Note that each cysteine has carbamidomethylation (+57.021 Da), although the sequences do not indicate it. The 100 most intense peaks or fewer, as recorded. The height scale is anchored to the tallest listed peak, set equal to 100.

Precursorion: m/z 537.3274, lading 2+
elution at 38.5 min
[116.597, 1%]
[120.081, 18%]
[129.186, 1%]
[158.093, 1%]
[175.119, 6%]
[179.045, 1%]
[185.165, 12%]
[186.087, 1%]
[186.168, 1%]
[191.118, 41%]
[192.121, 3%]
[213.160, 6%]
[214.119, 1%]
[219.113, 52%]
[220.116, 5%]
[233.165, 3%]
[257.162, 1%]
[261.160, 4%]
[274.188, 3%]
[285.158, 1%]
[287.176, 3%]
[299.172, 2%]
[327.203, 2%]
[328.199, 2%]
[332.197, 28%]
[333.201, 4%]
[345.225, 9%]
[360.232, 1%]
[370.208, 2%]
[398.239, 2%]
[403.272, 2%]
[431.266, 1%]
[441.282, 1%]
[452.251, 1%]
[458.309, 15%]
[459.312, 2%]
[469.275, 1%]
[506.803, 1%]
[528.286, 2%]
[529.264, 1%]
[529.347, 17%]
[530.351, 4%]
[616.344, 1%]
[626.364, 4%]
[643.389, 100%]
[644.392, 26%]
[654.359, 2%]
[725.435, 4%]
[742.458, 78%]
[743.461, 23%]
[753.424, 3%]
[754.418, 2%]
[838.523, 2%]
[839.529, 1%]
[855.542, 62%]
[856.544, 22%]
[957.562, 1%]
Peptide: AFLVNALAVR
Confidence: 99%
Next best: none close
Chemical formula: C50H84N14O12
Error: +0.9 ppm
Bond coverage: 8 of 9
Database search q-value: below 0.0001
Taxon: Ferrimicrobium acidiphilum
Precursor neutral mass: 1072.640 Da
Order not shown by the fragments: A1-F2
Ion assignments: 643.39 y6, 742.46 y7, 855.54 y8, 219.11 b2, 191.12 a2, 332.20 b3, 644.39 y6 isotope, 743.46 y7 isotope, 856.54 y8 isotope, 120.08 F immonium, 529.35 y5, 458.31 y4, 185.17 LV-CO internal, 345.23 y3, 175.12 y1, 213.16 LV internal, 220.12 b2 isotope, 725.44 y7-NH3, 626.36 y6-NH3, 530.35 y5 isotope, 333.20 b3 isotope, 261.16 FL internal, 274.19 y2, 233.17 FL-CO internal, 192.12 a2 isotope, 403.27 a4, 299.17 NAL internal, 327.20 LVN internal, 370.21 NALA internal, 838.52 y8-NH3, 528.29 b5-NH3, 328.20 y3-NH3, 459.31 y4 isotope, 398.24 LVNA internal, 214.12 VN internal, 839.53 y8-NH3 isotope, 616.34 b6, 441.28 y4-NH3, 285.16 VNA internal, 257.16 y2-NH3, 431.27 b4, 186.17 LV-CO internal isotope, 158.09 y1-NH3, 186.09 NA internal

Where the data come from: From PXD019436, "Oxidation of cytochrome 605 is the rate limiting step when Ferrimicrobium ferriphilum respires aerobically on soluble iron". organism=Ferrimicrobium acidiphilum DSM 19497. Recorded for this sample: strain: DSM 19497; material: cells. Enzyme: trypsin. Setup: Orbitrap Fusion, HCD.